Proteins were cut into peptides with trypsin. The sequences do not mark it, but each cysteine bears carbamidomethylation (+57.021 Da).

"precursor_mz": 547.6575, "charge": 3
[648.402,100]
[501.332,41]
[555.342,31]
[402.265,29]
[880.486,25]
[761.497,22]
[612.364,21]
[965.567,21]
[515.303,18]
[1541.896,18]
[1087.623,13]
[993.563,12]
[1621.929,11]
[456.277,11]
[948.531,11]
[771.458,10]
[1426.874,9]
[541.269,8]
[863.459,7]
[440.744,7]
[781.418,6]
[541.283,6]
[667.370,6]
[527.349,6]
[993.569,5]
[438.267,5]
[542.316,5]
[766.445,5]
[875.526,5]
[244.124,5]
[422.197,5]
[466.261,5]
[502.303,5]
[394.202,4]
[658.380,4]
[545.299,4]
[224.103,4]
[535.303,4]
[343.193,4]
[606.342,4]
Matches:
- VDKIVGPGNIFVALAK - 99%
Formula: C77H129N19O20 | Calculated mass: 1639.9661 Da | Mass error: -9.4 ppm | Order taken from the database: P7-G8, A13-K16
Identified fragments: y4 = 402.265, y5 = 501.332, y6 = 648.402, y7 = 761.497, y8 = 875.526, y8^2 = 438.267, y10^2 = 515.303, y14 = 1426.874, y15 = 1541.896, y15^2 = 771.458, b3 = 343.193, b4 = 456.277, b5 = 555.342, b6 = 612.364, b8 = 766.445, b9 = 880.486, b9^2 = 440.744, b10 = 993.569, y11-NH3^2 = 535.303, b9-NH3 = 863.459, a5 = 527.349, a10 = 965.567